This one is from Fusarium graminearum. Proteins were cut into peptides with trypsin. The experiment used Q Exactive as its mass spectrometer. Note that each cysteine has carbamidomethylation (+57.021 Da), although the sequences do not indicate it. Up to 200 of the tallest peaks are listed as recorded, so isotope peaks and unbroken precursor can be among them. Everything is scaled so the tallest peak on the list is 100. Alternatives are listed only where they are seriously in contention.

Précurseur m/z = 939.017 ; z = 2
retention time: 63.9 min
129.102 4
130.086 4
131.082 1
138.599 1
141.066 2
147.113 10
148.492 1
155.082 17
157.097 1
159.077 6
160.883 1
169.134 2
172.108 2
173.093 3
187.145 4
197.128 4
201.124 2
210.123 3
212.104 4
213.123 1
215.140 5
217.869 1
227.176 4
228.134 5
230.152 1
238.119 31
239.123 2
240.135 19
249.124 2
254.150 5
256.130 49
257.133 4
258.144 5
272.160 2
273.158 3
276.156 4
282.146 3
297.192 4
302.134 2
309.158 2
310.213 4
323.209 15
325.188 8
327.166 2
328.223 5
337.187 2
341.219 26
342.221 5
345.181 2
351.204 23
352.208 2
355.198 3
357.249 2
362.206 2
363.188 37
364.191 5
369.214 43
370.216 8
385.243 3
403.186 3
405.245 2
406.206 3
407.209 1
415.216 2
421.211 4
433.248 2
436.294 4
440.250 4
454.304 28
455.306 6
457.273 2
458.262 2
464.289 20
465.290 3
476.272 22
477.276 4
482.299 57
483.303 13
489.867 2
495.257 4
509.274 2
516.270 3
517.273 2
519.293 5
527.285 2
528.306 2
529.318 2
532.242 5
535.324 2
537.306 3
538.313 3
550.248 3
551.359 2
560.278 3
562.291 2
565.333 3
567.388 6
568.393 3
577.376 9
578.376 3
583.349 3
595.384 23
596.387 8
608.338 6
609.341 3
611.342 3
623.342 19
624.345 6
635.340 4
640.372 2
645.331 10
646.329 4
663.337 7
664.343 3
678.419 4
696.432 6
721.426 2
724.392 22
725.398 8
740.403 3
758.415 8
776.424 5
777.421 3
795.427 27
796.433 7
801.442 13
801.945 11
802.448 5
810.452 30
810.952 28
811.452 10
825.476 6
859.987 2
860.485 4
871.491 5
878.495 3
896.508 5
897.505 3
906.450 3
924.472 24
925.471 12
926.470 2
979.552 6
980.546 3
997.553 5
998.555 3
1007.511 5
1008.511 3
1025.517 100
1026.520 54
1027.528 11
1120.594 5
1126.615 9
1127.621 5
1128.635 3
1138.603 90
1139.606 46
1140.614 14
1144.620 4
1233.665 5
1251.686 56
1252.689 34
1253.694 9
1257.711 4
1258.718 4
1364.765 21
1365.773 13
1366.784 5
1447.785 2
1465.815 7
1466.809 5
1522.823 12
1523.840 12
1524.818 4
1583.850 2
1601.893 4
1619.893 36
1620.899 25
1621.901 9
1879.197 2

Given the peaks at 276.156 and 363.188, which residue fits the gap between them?
The observed gap, 87.032, agrees with the residue mass of serine (S), 87.032.

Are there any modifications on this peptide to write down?
No modification to report.

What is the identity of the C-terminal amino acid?
Lysine [K].

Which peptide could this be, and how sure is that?
ASVPGTLLITEATFISEK
Chance of being right: 99%

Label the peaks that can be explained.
{"1025.52": "y9", "1138.60": "y10", "482.30": "internal-PGTLL", "1251.69": "y11", "1026.52": "y9 isotope", "256.13": "internal-PGT", "1139.61": "y10 isotope", "369.21": "internal-PGTL", "363.19": "y3", "1619.89": "y15", "1252.69": "y11 isotope", "238.12": "internal-PGT-H2O", "810.45": "y15 2+", "810.95": "y15 2+ isotope", "795.43": "y7", "1620.90": "y15 isotope", "924.47": "y8", "595.38": "internal-PGTLLI", "724.39": "y6", "476.27": "y4", "1364.77": "y12", "240.14": "b3-H2O", "623.34": "y5", "155.08": "internal-PG", "1140.61": "y10 2nd isotope", "483.30": "internal-PGTLL isotope", "1365.77": "y12 isotope", "801.44": "y15-H2O 2+", "925.47": "y8 isotope", "801.95": "y15-H2O 2+ isotope", "1027.53": "y9 2nd isotope", "811.45": "y15 2+ 2nd isotope", "147.11": "y1", "1253.69": "y11 2nd isotope", "1621.90": "y15 2nd isotope", "596.39": "internal-PGTLLI isotope", "370.22": "internal-PGTL isotope", "725.40": "y6 isotope", "796.43": "y7 isotope", "1465.82": "y13", "608.34": "b7-H2O", "159.08": "b2", "624.35": "y5 isotope", "1120.59": "y10-H2O", "328.22": "internal-TLL", "1007.51": "y9-H2O", "254.15": "internal-VPG", "215.14": "internal-TL", "802.45": "y15-H2O 2+ 2nd isotope", "1466.81": "y13 isotope", "258.14": "b3", "1366.78": "y12 2nd isotope", "1233.67": "y11-H2O", "364.19": "y3 isotope", "310.21": "internal-TLL-H2O", "1601.89": "b16", "276.16": "y2", "495.26": "b6-H2O", "197.13": "internal-VP", "860.49": "y16 2+ isotope", "187.15": "internal-TL-CO", "130.09": "y1-NH3", "227.18": "internal-LL", "129.10": "y1-H2O", "257.13": "internal-PGT isotope", "477.28": "y4 isotope", "906.45": "y8-H2O", "1008.51": "y9-H2O isotope", "403.19": "internal-TEAT", "173.09": "internal-AT", "355.20": "b4", "385.24": "internal-GTLL", "609.34": "b7-H2O isotope", "926.47": "y8 2nd isotope", "433.25": "internal-ATFI", "249.12": "internal-TF", "458.26": "y4-H2O", "859.99": "y16 2+", "721.43": "b8-H2O", "337.19": "b4-H2O", "169.13": "internal-VP-CO", "272.16": "internal-GTL", "239.12": "internal-PGT-H2O isotope", "362.21": "internal-TFI", "345.18": "y3-H2O", "201.12": "internal-IS", "302.13": "internal-TEA", "141.07": "b2-H2O", "131.08": "a2", "230.15": "a3"}